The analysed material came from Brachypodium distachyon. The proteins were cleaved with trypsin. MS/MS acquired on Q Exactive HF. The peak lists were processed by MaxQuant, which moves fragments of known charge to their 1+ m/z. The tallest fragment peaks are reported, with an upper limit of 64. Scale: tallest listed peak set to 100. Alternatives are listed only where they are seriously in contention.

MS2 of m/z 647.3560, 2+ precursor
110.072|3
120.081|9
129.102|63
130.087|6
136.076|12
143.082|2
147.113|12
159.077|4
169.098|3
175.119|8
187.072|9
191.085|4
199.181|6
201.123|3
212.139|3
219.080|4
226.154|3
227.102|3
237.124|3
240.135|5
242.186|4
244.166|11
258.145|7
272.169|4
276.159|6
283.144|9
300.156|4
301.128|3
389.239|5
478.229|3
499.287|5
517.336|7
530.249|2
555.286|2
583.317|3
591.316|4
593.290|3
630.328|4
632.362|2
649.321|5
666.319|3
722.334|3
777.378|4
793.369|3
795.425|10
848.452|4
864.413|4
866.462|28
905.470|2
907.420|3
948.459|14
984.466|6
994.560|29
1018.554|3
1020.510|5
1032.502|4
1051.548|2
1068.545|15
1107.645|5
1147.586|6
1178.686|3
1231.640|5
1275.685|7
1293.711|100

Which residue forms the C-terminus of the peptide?
Lysine [K].

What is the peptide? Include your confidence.
DAIKAYDKLEK
How sure: 99%

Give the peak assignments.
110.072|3 n/a
120.081|9 n/a
129.102|63 y1-H2O
130.087|6 y1-NH3
136.076|12 imm Y
143.082|2 n/a
147.113|12 y1
159.077|4 a2
169.098|3 n/a
175.119|8 n/a
187.072|9 b2
191.085|4 n/a
199.181|6 n/a
201.123|3 n/a
212.139|3 n/a
219.080|4 n/a
226.154|3 n/a
227.102|3 n/a
237.124|3 n/a
240.135|5 n/a
242.186|4 n/a
244.166|11 n/a
258.145|7 y2-H2O
272.169|4 n/a
276.159|6 y2
283.144|9 n/a
300.156|4 b3
301.128|3 n/a
389.239|5 y3
478.229|3 KAYD internal
499.287|5 b5
517.336|7 y4
530.249|2 n/a
555.286|2 n/a
583.317|3 n/a
591.316|4 n/a
593.290|3 n/a
630.328|4 n/a
632.362|2 y5
649.321|5 n/a
666.319|3 n/a
722.334|3 n/a
777.378|4 b7
793.369|3 n/a
795.425|10 y6
848.452|4 y7-H2O
864.413|4 n/a
866.462|28 y7
905.470|2 b8
907.420|3 n/a
948.459|14 n/a
984.466|6 n/a
994.560|29 y8
1018.554|3 b9
1020.510|5 n/a
1032.502|4 n/a
1051.548|2 n/a
1068.545|15 n/a
1107.645|5 y9
1147.586|6 b10
1178.686|3 y10
1231.640|5 n/a
1275.685|7 n/a
1293.711|100 p